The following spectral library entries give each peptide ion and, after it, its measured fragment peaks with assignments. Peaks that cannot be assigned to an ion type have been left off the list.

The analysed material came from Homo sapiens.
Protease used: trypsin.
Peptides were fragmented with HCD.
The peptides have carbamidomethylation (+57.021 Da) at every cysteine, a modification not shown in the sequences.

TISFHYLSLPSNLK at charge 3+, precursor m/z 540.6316
187.144 -> 100 [a2]
558.324 -> 42 [y5]
110.071 -> 33 [imm H]
372.166 -> 23 [internal SFH]
1034.584 -> 13 [y9]
871.527 -> 12 [y8]
758.442 -> 10 [y7]
535.231 -> 10 [internal SFHY]
136.076 -> 10 [imm Y]
354.157 -> 9 [internal SFH-H2O]
299.135 -> 9 [internal PSN]
120.081 -> 8 [imm F]
586.322 -> 8 [y10++]
215.139 -> 8 [b2]
147.112 -> 7 [y1]
129.102 -> 7 [y1-H2O]
412.218 -> 7 [internal LPSN]
301.131 -> 6 [internal HY]
279.666 -> 5 [y5++]
130.086 -> 5 [y1-NH3]
260.198 -> 5 [y2]
671.410 -> 5 [y6]
273.135 -> 5 [internal HY-CO]
461.271 -> 5 [y4]
374.241 -> 4 [y3]
749.375 -> 3 [b6]
281.125 -> 3 [internal PSN-H2O]
931.459 -> 3 [b8-H2O]
414.216 -> 3 [internal HYL]
How sure: confident, 99%

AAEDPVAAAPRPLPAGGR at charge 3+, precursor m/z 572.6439
665.391 -> 100 [y14++]
567.331 -> 28 [y12++]
115.086 -> 22 [a2]
722.907 -> 22 [y15++]
143.082 -> 19 [b2]
169.133 -> 16 [internal PV-CO]
787.423 -> 13 [y16++]
616.866 -> 11 [y13++]
175.119 -> 10 [y1]
531.815 -> 10 [y11++]
974.555 -> 8 [y10-NH3]
667.384 -> 8 [y7]
197.129 -> 8 [internal PV]
903.517 -> 7 [y9-NH3]
316.116 -> 6 [internal AED]
227.067 -> 6 [internal ED-H2O]
245.077 -> 5 [internal ED]
268.166 -> 5 [internal PVA]
460.777 -> 4 [y9++]
How sure: confident, 99%